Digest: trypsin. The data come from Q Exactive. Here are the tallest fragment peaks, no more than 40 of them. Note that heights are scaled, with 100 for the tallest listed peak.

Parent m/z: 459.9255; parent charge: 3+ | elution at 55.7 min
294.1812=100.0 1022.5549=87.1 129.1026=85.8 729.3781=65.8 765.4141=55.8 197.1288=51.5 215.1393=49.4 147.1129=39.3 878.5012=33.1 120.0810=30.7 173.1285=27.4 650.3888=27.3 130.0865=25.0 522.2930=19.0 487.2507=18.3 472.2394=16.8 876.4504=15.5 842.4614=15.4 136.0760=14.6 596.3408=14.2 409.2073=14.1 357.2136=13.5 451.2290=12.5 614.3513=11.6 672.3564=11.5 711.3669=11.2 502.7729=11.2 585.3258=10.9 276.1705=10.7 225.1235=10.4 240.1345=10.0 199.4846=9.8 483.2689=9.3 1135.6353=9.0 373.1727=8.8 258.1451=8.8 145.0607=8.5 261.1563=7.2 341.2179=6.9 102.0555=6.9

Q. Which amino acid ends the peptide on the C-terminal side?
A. Residue: lysine (K).

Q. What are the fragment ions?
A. 147.1129 is y_1 +K, 294.1812 is y_2 +F, 409.2073 is y_3 +D, 522.2930 is y_4 +L, 650.3888 is y_5 +K, 765.4141 is y_6 +D, 878.5012 is y_7 +L, 483.2689 is y_8^2 +S, 1022.5549 is y_9 +G, 1135.6353 is y_10 +I, 129.1026 is y_1-H2O, 130.0865 is y_1-NH3, 276.1705 is y_2-H2O, 502.7729 is y_9-H2O^2, 225.1235 is b_2-H2O, 102.0555 is a_1, 215.1393 is a_2, 145.0607 is int. GS, 240.1345 is int. IGS-H2O, 258.1451 is int. IGS, 357.2136 is int. LDK, 373.1727 is int. GSLD, 472.2394 is int. DKLD, 120.0810 is imm(F)

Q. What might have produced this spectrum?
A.
- ELIGSLDKLDFK	0.99

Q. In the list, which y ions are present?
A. y1, y2, y3, y4, y5, y6, y7, y8, y9 and y10.